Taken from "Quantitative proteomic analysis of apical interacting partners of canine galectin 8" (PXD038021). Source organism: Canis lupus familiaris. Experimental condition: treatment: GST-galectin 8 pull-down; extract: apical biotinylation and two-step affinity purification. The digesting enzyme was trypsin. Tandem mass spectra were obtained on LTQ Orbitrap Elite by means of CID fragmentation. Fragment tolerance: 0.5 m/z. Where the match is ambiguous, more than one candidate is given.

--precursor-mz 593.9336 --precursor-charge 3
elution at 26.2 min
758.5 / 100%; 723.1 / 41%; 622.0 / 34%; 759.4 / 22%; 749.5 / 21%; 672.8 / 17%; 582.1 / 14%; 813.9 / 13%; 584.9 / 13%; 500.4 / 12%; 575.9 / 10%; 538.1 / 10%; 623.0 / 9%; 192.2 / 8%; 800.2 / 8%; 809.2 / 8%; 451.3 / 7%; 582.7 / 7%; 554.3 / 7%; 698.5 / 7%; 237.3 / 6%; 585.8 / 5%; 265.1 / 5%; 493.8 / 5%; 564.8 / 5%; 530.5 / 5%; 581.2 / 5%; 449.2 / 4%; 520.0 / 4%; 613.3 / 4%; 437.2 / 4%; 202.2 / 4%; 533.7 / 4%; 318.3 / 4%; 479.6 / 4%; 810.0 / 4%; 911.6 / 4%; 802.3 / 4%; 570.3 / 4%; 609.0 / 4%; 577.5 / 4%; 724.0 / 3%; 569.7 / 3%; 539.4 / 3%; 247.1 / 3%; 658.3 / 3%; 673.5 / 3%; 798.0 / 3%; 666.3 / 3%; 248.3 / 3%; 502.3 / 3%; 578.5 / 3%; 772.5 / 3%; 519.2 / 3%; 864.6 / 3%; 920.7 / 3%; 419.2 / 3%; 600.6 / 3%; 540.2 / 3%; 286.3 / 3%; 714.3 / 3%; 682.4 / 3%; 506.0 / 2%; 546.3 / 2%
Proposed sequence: YTATTPDEVHSEC[Propionamide]QK
Match probability: 75%
Measured neutral mass: 1778.779 Da
Peak annotations:
758.5 / 100% y13²⁺; 723.1 / 41% y12²⁺; 622.0 / 34% y10²⁺; 759.4 / 22% ?; 749.5 / 21% y13-H2O²⁺; 672.8 / 17% ?; 582.1 / 14% ?; 813.9 / 13% ?; 584.9 / 13% ?; 500.4 / 12% ?; 575.9 / 10% ?; 538.1 / 10% b5; 623.0 / 9% ?; 192.2 / 8% ?; 800.2 / 8% y14-H2O²⁺; 809.2 / 8% y14²⁺; 451.3 / 7% y7²⁺; 582.7 / 7% ?; 554.3 / 7% ?; 698.5 / 7% ?; 237.3 / 6% ?; 585.8 / 5% ?; 265.1 / 5% b2; 493.8 / 5% ?; 564.8 / 5% ?; 530.5 / 5% ?; 581.2 / 5% ?; 449.2 / 4% y3; 520.0 / 4% ?; 613.3 / 4% ?; 437.2 / 4% b4; 202.2 / 4% ?; 533.7 / 4% ?; 318.3 / 4% ?; 479.6 / 4% ?; 810.0 / 4% ?; 911.6 / 4% ?; 802.3 / 4% y6; 570.3 / 4% ?; 609.0 / 4% ?; 577.5 / 4% ?; 724.0 / 3% ?; 569.7 / 3% ?; 539.4 / 3% ?; 247.1 / 3% b2-H2O; 658.3 / 3% ?; 673.5 / 3% ?; 798.0 / 3% ?; 666.3 / 3% b12²⁺; 248.3 / 3% ?; 502.3 / 3% ?; 578.5 / 3% ?; 772.5 / 3% ?; 519.2 / 3% ?; 864.6 / 3% ?; 920.7 / 3% ?; 419.2 / 3% ?; 600.6 / 3% ?; 540.2 / 3% ?; 286.3 / 3% ?; 714.3 / 3% ?; 682.4 / 3% ?; 506.0 / 2% ?; 546.3 / 2% ?